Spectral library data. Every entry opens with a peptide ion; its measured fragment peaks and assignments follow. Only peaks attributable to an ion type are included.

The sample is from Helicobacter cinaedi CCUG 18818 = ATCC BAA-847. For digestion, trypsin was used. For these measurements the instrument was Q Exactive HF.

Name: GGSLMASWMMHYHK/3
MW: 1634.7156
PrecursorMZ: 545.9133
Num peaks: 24
104.053 33 M immonium
110.072 30 H immonium
129.102 100 y1-H2O
130.086 50 y1-NH3
136.076 39 Y immonium
147.113 90 y1
159.091 52 W immonium
175.090 30 int(MA-CO)
184.072 24 b3-H2O
202.082 30 b3
203.085 48 int(MA)
246.124 24 int(SW-CO)
266.160 29 y2-H2O
274.119 25 int(SW)
284.170 31 y2
301.131 32 int(HY)
447.235 30 y3
584.291 35 y4
595.759 29 y9 2+
661.292 22 y10 2+
715.333 48 y5
846.373 73 y6
1032.457 23 y7
1119.488 24 y8
Reliability: 0.99

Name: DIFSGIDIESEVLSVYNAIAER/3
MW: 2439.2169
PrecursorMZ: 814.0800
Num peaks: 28
120.081 32 F immonium
136.076 11 Y immonium
175.119 22 y1
201.123 86 a2
217.082 7 int(ES)
229.118 41 b2
235.108 7 int(FS)
278.113 6 int(YN)
304.164 9 y2
316.150 7 int(SEV)
349.151 7 int(YNA)
373.172 10 int(SGID)
375.198 23 y3
376.190 12 b3
488.284 18 y4
502.229 15 b5-H2O
520.240 15 b5
559.319 16 y5
633.323 12 b6
673.366 35 y6
748.347 11 b7
819.405 7 y7-NH3
836.425 100 y7
843.428 6 b8-H2O
935.496 29 y8
1022.524 86 y9
1135.610 35 y10
1234.686 15 y11
Reliability: 0.99

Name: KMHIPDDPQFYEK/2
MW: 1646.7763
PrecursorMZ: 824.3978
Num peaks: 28
110.072 18 H immonium
120.081 11 F immonium
129.103 18 y1-H2O
130.086 12 y1-NH3
136.075 11 Y immonium
147.113 9 y1
223.154 36 int(HI-CO)
226.118 13 int(PQ)
251.150 52 int(HI)
269.107 22 int(MH)
379.189 14 b3-H2O
382.190 29 int(MHI)
397.202 23 b3
439.217 9 y3
482.293 22 a4
493.258 9 b4-NH3
510.286 44 b4
531.754 11 b9 2+
536.253 9 int(PQFY)
553.225 9 int(PDDPQ)
586.286 22 y4
700.292 11 int(PDDPQF)
811.399 76 y6
837.382 15 b7
926.419 11 y7
1138.508 100 y9
1251.598 12 y10
1388.642 9 y11
Reliability: 0.99

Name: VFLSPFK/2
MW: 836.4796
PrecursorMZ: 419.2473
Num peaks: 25
120.081 100 F immonium
129.103 13 y1-H2O
130.086 5 y1-NH3
147.113 17 y1
157.097 5 int(SP-CO)
185.092 7 int(SP)
201.123 3 int(LS)
217.134 22 int(PF-CO)
219.149 69 a2
233.166 10 int(FL-CO)
245.129 19 int(PF)
247.144 13 b2
261.161 3 int(FL)
276.172 4 y2-H2O
294.181 20 y2
314.150 4 int(SPF-H2O)
332.162 7 int(SPF)
373.223 5 y3-H2O
391.234 89 y3
460.255 6 y4-H2O
478.266 41 y4
573.341 9 y5-H2O
591.350 37 y5
720.406 2 y6-H2O
738.419 32 y6
Reliability: 0.99